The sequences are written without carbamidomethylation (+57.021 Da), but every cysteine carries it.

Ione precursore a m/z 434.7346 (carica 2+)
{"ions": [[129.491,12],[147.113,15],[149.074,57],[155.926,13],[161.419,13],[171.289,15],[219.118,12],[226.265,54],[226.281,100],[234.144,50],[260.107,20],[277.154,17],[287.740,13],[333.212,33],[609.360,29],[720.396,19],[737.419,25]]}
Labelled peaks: 147.113 y_1 | 234.144 y_2 | 260.107 b_2 | 333.212 y_3 | 609.360 y_5 | 720.396 y_6-NH3 | 737.419 y_6
Match: MQYIVSK
Assignment confidence: confident, 99%
Modifications: none
Error: +2.6 ppm
Share of listed intensity explained: 38%
Neutral mass: 867.455 Da
Residues the ladder does not order: Y3-I4

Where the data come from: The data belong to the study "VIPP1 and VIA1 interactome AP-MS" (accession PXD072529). The study's record names Synechocystis sp. PCC 6803 and Chlamydomonas reinhardtii. Sample conditions: extract: co-immunoprecipitation eluate, in-gel trypsin digest. Cleavage enzyme: trypsin. Tandem mass spectra were obtained by HCD.